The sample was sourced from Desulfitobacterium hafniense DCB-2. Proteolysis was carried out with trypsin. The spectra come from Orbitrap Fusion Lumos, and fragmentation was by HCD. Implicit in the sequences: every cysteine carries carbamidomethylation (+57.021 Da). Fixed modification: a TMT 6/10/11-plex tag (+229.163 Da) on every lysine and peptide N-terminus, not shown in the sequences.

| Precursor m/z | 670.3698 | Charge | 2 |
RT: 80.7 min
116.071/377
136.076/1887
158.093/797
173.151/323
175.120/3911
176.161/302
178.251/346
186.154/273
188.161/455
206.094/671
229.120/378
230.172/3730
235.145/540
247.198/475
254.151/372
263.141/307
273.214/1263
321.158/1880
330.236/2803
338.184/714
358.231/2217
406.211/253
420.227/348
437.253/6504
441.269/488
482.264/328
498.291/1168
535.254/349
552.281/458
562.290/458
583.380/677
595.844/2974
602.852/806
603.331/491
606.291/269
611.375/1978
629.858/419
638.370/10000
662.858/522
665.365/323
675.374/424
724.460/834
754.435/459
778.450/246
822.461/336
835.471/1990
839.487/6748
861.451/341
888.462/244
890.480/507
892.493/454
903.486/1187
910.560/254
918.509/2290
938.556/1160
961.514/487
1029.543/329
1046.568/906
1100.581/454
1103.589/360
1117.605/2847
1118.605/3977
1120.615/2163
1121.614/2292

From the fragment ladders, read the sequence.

The precursor at m/z 670.3698, charge 2+, has a neutral mass of 1338.725 Da.

For the y series, read from the C-terminus and start from water plus a proton (19.018):
y1 175.120: +156.102 = R
y2 338.184: +163.064 = Y
y3 437.253: +99.069 = V
y4 552.281: +115.028 = D
y5 665.365: +113.084 = L/I
y6 778.450: +113.085 = L/I
y7 835.471: +57.021 = G
What remains between the final y ion and the whole peptide (MH+)? 504.26 = a gap that may be M(+15.99) + Q, after taking off the terminal +229.16 (this step gives no order)

b-ion series, N-terminus onward, starting at 1.007 (a proton):
b1 358.231: +357.224 = Q with the terminal +229.16
b3 562.290: +204.059 = a gap that may be G + M(+15.99) (this step gives no order)
b4 675.374: +113.084 = L/I
b6 903.486: +228.112 = a gap that may be D + L/I, or E + V, or M + P (this step gives no order)
MH+ less water exceeds the last b ion by 418.24, corresponding to an unassigned stretch

Given the precursor mass, the b ion at 358.231 and the y ion at 835.471 break bonds that are 147.04 apart: M(+15.99)

QM(ox)GLLDVYR matches; calculated mass 1338.717 Da. These steps cannot tell L from I.

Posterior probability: 99%
Assignments: imm. Y 136.076 | y1-NH3 158.093 | y1 175.120 | whole tag 230.172 | y2-NH3 321.158 | a1 330.236 | y2 338.184 | b1 358.231 | y3-NH3 420.227 | y3 437.253 | b2-CH4SO 441.269 | b3-CH4SO 498.291 | y4-NH3 535.254 | y4 552.281 | b3 562.290 | b4-CH4SO 611.375 | precursor-CH4SO(2+) 638.370 | y5 665.365 | b4 675.374 | b5-CH4SO 724.460 | y6 778.450 | y7 835.471 | b6-CH4SO 839.487 | b6 903.486 | y8-CH4SO 918.509 | b7-CH4SO 938.556